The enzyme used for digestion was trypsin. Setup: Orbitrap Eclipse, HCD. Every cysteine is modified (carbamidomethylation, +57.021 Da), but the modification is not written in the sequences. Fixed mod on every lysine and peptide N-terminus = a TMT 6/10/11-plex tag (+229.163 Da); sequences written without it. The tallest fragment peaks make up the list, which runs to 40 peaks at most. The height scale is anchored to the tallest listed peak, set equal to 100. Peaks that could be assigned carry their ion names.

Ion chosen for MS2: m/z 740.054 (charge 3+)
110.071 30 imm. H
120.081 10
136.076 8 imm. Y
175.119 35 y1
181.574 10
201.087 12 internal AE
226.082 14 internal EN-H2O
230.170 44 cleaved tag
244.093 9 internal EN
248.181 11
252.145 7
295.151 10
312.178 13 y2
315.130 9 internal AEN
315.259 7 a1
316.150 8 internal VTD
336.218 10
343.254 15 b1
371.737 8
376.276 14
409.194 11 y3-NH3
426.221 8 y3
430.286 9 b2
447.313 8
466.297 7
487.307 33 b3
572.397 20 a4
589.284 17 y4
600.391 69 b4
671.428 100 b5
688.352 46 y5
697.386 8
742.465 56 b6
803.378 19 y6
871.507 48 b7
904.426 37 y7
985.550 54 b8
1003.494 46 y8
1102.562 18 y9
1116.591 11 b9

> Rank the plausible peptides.
LSGIAAENMVVTDVYNHR
Chance of being right: 99%

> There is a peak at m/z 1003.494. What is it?
At m/z 1003.494: y8, corresponding to the last 8 residues (VTDVYNHR), charge 1+.